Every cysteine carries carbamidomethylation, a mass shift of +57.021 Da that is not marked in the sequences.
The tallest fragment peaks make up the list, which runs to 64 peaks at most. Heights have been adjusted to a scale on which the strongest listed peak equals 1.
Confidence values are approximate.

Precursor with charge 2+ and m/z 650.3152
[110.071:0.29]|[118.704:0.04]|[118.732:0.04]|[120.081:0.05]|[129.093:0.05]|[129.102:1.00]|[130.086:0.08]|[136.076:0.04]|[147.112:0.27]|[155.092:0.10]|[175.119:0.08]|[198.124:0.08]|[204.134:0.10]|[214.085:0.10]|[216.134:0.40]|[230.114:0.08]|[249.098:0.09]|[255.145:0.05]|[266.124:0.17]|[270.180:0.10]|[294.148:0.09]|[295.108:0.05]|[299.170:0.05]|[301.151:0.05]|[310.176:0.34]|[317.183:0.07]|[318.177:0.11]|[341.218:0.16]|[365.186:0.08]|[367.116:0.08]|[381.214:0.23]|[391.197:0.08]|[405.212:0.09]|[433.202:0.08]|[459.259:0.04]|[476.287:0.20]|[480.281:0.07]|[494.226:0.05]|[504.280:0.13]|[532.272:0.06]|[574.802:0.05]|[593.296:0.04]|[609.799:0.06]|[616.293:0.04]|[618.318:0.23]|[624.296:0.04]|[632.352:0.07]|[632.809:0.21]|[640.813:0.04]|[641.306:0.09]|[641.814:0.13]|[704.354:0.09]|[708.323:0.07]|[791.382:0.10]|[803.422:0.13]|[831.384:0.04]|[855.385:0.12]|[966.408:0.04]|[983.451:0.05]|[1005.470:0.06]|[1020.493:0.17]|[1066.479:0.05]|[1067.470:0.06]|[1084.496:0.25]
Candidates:
  SKTQFDVEAM[+15.9949]K: confident
PTMs: oxidation on M10
Chemical formula: C55H90N14O20S
Precursor error: -1.4 ppm
Explained intensity: 44%
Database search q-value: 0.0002
Neutral mass: 1298.616 Da
Stretches of unproven order: S1-K2
Explained peaks: 120.081 imm F, 129.102 y1-18, 130.086 y1-17, 147.112 y1, 198.124 b2-18, 216.134 b2, 294.148 y2, 299.170 b3-18, 317.183 b3, 365.186 y3, 494.226 y4, 593.296 y5, 618.318 precursor-64^2, 641.306 precursor-18^2, 708.323 y6, 855.385 y7, 983.451 y8, 1020.493 y9-64, 1066.479 y9-18, 1067.470 y9-17, 1084.496 y9

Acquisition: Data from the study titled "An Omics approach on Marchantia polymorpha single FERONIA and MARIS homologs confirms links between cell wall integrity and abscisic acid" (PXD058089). The sample comes from Marchantia polymorpha. Sample conditions: run type: fraction series; material: thallus with rhizoids; pooled conditions: Tak-1, Tak-2, Mpfer-1, Mpmri-1; extract: strong cation exchange fractionation; fraction: SCX fraction 7. Proteolysis was carried out with trypsin. Tandem mass spectra were obtained on Q Exactive Plus by means of HCD fragmentation.